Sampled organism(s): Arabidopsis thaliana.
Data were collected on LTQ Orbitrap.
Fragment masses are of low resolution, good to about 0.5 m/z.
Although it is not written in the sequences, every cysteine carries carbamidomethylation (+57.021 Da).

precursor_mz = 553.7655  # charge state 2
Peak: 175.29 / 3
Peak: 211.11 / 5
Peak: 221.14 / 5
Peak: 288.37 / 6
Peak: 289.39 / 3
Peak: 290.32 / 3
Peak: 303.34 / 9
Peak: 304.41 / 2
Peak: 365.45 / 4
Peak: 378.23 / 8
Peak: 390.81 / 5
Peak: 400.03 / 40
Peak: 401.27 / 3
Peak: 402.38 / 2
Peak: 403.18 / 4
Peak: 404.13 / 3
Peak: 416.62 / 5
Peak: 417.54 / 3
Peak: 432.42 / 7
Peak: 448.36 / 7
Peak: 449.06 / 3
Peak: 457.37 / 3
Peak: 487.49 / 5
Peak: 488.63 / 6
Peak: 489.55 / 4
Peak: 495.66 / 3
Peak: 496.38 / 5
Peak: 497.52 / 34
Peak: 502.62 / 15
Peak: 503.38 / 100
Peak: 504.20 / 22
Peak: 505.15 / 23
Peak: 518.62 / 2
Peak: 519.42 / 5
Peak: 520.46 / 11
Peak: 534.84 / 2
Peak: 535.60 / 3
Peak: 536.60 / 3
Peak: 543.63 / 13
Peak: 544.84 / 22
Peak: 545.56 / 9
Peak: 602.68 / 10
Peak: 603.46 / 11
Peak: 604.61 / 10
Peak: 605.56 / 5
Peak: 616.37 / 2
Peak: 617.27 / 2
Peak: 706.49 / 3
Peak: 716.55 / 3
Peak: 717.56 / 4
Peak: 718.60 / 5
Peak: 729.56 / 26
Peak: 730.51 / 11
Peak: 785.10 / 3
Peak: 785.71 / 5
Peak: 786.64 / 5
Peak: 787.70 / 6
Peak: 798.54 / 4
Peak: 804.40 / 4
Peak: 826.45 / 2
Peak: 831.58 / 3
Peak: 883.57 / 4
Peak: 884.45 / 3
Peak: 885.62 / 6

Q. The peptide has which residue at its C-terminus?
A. Arginine, written R.

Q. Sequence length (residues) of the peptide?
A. 9 residues in total.

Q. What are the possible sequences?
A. LQM[Oxidation]NVNESR
Probability correct: 85%

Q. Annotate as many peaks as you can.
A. 175.29: y1, 487.49: y4-H2O, 497.52: y8²⁺, 503.38: b4, 504.20: b4 iso1, 505.15: y4, 544.84: precursor-H2O²⁺, 602.68: b5, 716.55: b6, 718.60: y6

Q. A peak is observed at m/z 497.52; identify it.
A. It is y8²⁺ at m/z 497.52: the last 8 residues (QMNVNESR), charge 2+.

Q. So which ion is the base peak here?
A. Identity of m/z 503.38: b4 - the first 4 residues (LQMN), charge 1+.

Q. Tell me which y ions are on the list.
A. y1, y4, y6 and y8.